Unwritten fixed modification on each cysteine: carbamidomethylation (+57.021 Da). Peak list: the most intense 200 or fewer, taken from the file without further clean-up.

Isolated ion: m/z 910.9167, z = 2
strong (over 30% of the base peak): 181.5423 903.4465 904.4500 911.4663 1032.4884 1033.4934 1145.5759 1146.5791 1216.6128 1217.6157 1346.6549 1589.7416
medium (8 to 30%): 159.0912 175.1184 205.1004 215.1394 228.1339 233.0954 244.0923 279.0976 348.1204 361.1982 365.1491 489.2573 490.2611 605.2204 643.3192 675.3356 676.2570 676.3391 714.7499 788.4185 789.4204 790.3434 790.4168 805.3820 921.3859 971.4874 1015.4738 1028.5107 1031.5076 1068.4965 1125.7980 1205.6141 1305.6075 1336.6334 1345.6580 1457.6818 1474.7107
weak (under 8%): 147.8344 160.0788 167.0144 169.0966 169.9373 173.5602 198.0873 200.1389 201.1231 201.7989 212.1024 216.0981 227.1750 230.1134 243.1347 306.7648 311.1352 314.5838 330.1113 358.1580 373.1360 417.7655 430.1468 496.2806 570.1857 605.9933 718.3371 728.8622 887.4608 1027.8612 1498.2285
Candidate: MTDQEAIQ[Deamidated]DLWQWR [firm]
Calculated monoisotopic mass: 1819.8199 Da | Explained intensity: 33% | Bonds covered: 12 of 13 | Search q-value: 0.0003 | Organism: Homo sapiens | Observed mass: 1819.819 Da | Residues whose order the peaks leave open: M1-T2
Assigned peaks: y7 at 1032.4884, y9 at 1216.6128, y8 at 1145.5759, y6 at 903.4465, y4 at 675.3356, y3 at 489.2573, Imm-W at 159.0912, y5 at 788.4185, y2 at 361.1982, b2 at 233.0954, y10 at 1345.6580, a2 at 205.1004, y1 at 175.1184, y4 13C at 676.3391, b3 at 348.1204, y7-NH3 at 1015.4738, y3 13C at 490.2611, b6 at 676.2570, b5 at 605.2204, internal DQE at 373.1360, internal IQ[Deamidated]D at 358.1580, b3-H2O at 330.1113

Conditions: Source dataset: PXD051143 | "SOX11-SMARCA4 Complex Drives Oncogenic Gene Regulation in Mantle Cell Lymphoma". The specimen is from Homo sapiens. The sample: strain: JVM2; material: nuclear protein extract; genotype: BioID2-SOX11 fusion; treatment: doxycycline 0.1 ug/mL and biotin 50 uM; time: 24 h; extract: streptavidin pull-down of biotinylated proteins. The proteins underwent trypsin digestion. Peptides were fragmented with HCD and the spectra were recorded on Orbitrap Fusion Lumos.